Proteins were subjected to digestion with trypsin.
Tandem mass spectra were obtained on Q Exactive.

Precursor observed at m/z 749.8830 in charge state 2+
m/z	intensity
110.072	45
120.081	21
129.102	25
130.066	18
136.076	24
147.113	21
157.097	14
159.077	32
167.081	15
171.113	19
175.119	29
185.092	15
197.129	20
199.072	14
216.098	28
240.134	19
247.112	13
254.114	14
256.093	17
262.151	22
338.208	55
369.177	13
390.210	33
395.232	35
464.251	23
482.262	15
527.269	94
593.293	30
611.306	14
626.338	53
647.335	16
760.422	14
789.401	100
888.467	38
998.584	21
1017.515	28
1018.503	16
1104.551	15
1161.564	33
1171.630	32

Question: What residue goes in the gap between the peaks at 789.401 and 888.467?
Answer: Peak-to-peak difference 99.066; matches valine (V), residue mass 99.068.

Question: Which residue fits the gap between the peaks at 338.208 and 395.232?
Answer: Delta = 57.024; match: glycine (G) (residue mass 57.021).

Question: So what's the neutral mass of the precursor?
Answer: A neutral mass of 1497.751 Da follows from (m/z − 1.00728) × 2.

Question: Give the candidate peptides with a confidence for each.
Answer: [-17.0265]-QILGSEVYVHQSR
Probability correct: 0.99

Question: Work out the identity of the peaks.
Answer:
* 110.072 = H immonium
* 136.076 = Y immonium
* 171.113 = internal LG
* 175.119 = y1
* 197.129 = a2
* 262.151 = y2
* 338.208 = b3
* 390.210 = y3
* 395.232 = b4
* 464.251 = b5-H2O
* 482.262 = b5
* 527.269 = y4
* 593.293 = b6-H2O
* 611.306 = b6
* 626.338 = y5
* 789.401 = y6
* 888.467 = y7
* 1017.515 = y8
* 1104.551 = y9
* 1161.564 = y10
Further peaks fit a co-eluting peptide: AGSLPNSLLTQDGVK (2+, m/z 750.41): y1 147.113, b3 216.098, y6 647.335, y7 760.422, y11 1171.630